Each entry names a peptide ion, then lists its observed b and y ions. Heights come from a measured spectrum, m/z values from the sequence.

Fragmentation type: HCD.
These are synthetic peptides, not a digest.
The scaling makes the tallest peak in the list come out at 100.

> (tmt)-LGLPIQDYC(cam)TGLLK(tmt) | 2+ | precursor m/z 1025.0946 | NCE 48
```
343.254/44% "b1"
376.276/25% "y1"
400.276/100% "b2"
489.360/11% "y2"
513.360/36% "b3"
602.444/3% "y3"
610.413/3% "b4"
659.465/5% "y4"
723.497/3% "b5"
760.513/2% "y5"
920.544/1% "y6"
966.582/3% "b7"
```

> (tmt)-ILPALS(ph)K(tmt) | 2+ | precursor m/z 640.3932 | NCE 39
```
343.254/100% "b1"
376.276/25% "y1"
456.338/79% "b2"
543.274/1% "y2"
553.391/3% "b3"
624.428/8% "b4"
737.512/4% "b5"
```

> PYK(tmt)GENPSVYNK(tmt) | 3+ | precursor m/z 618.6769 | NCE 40
```
261.123/11% "b2"
309.694/21% "b3 2+"
338.205/13% "b4 2+"
376.276/55% "y1"
402.726/29% "b5 2+"
459.748/20% "b6 2+"
490.319/66% "y2"
508.274/5% "b7 2+"
551.790/3% "b8 2+"
618.381/21% "b3"
618.825/11% "y9 2+"
653.382/100% "y3"
675.403/8% "b4"
752.450/31% "y4"
804.445/25% "b5"
839.482/25% "y5"
918.488/32% "b6"
936.535/26% "y6"
```

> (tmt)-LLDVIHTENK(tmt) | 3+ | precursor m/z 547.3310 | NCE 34
```
343.254/11% "b1"
360.708/3% "y4 2+"
376.276/22% "y1"
429.238/100% "y5 2+"
456.338/8% "b2"
460.792/60% "b6 2+"
485.780/5% "y6 2+"
490.319/63% "y2"
511.316/29% "b7 2+"
535.314/25% "y7 2+"
571.365/91% "b3"
575.837/10% "b8 2+"
619.361/61% "y3"
632.859/4% "b9 2+"
649.369/2% "y9 2+"
670.434/87% "b4"
720.409/93% "y4"
783.518/91% "b5"
857.468/16% "y5"
920.577/3% "b6"
970.552/1% "y6"
```

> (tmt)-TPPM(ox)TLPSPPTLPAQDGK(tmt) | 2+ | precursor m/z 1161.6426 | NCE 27
```
331.218/24% "b1"
376.276/3% "y1"
433.297/47% "y2"
548.324/8% "y3"
626.859/2% "y10 2+"
672.359/3% "b4"
676.383/3% "y4"
718.901/1% "y12 2+"
773.406/6% "b5"
775.443/1% "y13 2+"
844.473/28% "y6"
886.491/32% "b6"
957.557/3% "y7"
996.537/100% "y17 2+"
1070.575/12% "b8"
1155.657/2% "y9"
1252.710/17% "y10"
1339.742/2% "y11"
1436.795/24% "y12"
1478.813/5% "b12"
1549.879/2% "y13"
1889.988/2% "b16"
```

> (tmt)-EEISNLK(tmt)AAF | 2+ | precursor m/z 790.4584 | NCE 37
```
166.086/3% "y1"
359.213/37% "b1"
488.255/76% "b2"
601.339/41% "b3"
636.882/100% "b7 2+"
665.418/37% "y4"
672.400/70% "b8 2+"
688.371/25% "b4"
707.919/51% "b9 2+"
778.502/16% "y5"
802.414/65% "b5"
892.545/16% "y6"
915.498/48% "b6"
979.577/39% "y7"
1092.661/26% "y8"
1221.704/19% "y9"
```

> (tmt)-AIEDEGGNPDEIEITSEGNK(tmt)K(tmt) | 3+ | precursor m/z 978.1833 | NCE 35
```
301.207/35% "b1"
367.270/1% "y2 2+"
376.276/20% "y1"
414.291/21% "b2"
424.292/1% "y3 2+"
452.803/16% "y4 2+"
517.324/6% "y5 2+"
543.334/22% "b3"
560.840/11% "y6 2+"
611.364/12% "y7 2+"
658.361/49% "b4"
667.906/14% "y8 2+"
732.427/10% "y9 2+"
733.534/8% "y2"
787.404/22% "b5"
788.969/5% "y10 2+"
844.425/15% "b6"
847.577/5% "y3"
853.490/8% "y11 2+"
901.446/31% "b7"
904.598/26% "y4"
911.004/1% "y12 2+"
959.530/19% "y13 2+"
1015.489/100% "b8"
1033.641/12% "y5"
1073.573/2% "y16 2+"
1112.542/2% "b9"
1120.673/26% "y6"
1138.094/4% "y17 2+"
1195.608/2% "y18 2+"
1221.720/40% "y7"
1227.569/19% "b10"
1316.671/1% "y20 2+"
1334.804/19% "y8"
1356.612/19% "b11"
1463.847/19% "y9"
1469.696/4% "b12"
1576.931/5% "y10"
1598.738/10% "b13"
1705.974/2% "y11"
1711.822/2% "b14"
1821.001/1% "y12"
1918.053/4% "y13"
```

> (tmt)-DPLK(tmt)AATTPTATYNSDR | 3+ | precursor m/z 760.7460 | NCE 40
```
175.119/68% "y1"
290.146/4% "y2"
345.197/100% "b1"
377.178/5% "y3"
442.250/7% "b2"
456.800/25% "b4 2+"
491.221/6% "y4"
492.318/27% "b5 2+"
512.738/2% "y9 2+"
527.837/28% "b6 2+"
555.334/11% "b3"
578.361/25% "b7 2+"
628.884/26% "b8 2+"
654.284/8% "y5"
727.935/11% "b10 2+"
755.332/9% "y6"
763.453/6% "b11 2+"
813.977/4% "b12 2+"
826.369/12% "y7"
863.452/7% "y14 2+"
912.592/9% "b4"
919.994/3% "y15 2+"
927.417/12% "y8"
968.521/34% "y16 2+"
983.629/4% "b5"
1024.469/54% "y9"
1053.560/5% "b16 2+"
1054.666/4% "b6"
1125.517/12% "y10"
1155.714/3% "b7"
1226.565/18% "y11"
1256.761/2% "b8"
1297.602/16% "y12"
1368.639/17% "y13"
```

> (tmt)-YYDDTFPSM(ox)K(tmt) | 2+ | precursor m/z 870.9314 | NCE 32
```
376.276/34% "y1"
393.234/51% "b1"
523.311/4% "y2"
556.297/23% "b2"
610.343/3% "y3"
671.324/77% "b3"
707.396/40% "y4"
786.351/100% "b4"
887.398/46% "b5"
955.512/15% "y6"
1034.467/66% "b6"
1070.539/11% "y7"
1131.520/4% "b7"
1185.566/5% "y8"
1218.552/10% "b8"
1348.629/9% "y9"
1365.587/2% "b9"
```

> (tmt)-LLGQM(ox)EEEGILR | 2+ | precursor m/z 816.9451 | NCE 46
```
175.119/100% "y1"
288.203/13% "y2"
343.254/95% "b1"
401.287/4% "y3"
456.338/42% "b2"
458.309/47% "y4"
513.360/35% "b3"
587.351/26% "y5"
641.418/33% "b4"
716.394/17% "y6"
788.454/2% "b5"
845.436/9% "y7"
```

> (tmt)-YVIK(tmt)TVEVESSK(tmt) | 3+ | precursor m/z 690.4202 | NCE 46
```
376.276/36% "y1"
393.234/100% "b1"
463.308/20% "y2"
481.826/15% "b4 2+"
492.302/81% "b2"
532.349/19% "b5 2+"
550.340/36% "y3"
581.884/11% "b6 2+"
605.386/37% "b3"
646.405/23% "b7 2+"
679.382/21% "y4"
760.460/4% "b9 2+"
778.451/14% "y5"
789.479/5% "y10 2+"
907.493/13% "y6"
962.644/8% "b4"
1006.562/10% "y7"
1107.609/11% "y8"
1291.803/3% "b7"
```

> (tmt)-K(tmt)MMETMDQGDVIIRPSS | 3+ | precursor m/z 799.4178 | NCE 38
```
290.135/18% "y3"
294.218/15% "b1 2+"
359.738/14% "b2 2+"
425.258/19% "b3 2+"
446.236/10% "y4"
489.779/48% "b4 2+"
540.303/41% "b5 2+"
559.320/13% "y5"
587.428/18% "b1"
605.824/19% "b6 2+"
663.337/81% "b7 2+"
672.404/13% "y6"
727.366/13% "b8 2+"
755.877/11% "b9 2+"
771.472/44% "y7"
813.391/100% "b10 2+"
862.925/12% "b11 2+"
886.499/12% "y8"
943.521/27% "y9"
1071.579/24% "y10"
1079.599/10% "b5"
1186.606/18% "y11"
1418.694/6% "y13"
```

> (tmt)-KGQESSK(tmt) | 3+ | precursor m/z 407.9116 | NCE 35
```
208.147/9% "b2 2+"
376.276/69% "y1"
415.287/100% "b2"
463.308/66% "y2"
543.345/34% "b3"
550.340/66% "y3"
672.388/5% "b4"
679.382/17% "y4"
```